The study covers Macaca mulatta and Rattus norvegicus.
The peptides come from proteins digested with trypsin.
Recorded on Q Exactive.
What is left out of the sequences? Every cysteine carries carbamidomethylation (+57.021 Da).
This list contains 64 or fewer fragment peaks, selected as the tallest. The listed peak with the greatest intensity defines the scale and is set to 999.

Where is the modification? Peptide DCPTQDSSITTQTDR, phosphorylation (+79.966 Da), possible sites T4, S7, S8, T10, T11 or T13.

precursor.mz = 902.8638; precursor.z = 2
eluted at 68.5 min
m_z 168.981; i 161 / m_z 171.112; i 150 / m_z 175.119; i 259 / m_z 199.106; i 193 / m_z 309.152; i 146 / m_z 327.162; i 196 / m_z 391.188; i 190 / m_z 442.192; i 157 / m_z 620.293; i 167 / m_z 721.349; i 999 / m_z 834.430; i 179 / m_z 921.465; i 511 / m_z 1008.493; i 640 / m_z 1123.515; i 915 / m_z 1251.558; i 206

Modification site T4, peptide DCPT[+79.9663]QDSSITTQTDR. y9 at 1008.493, y10 at 1123.515 and y11 at 1251.558 can be matched with the modification on T4, but not with it on S7. y8 at 921.465, y9 at 1008.493 and y10 at 1123.515 will fit T4 but will not fit S8. Fits T4, not T10: y6 at 721.349, y9 at 1008.493 and y10 at 1123.515.

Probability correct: 0.90
Peak annotations: y1 at 175.119 | y3 at 391.188 | y5 at 620.293 | y6 at 721.349 | y7 at 834.430 | y8 at 921.465 | y9 at 1008.493 | y10 at 1123.515 | y11 at 1251.558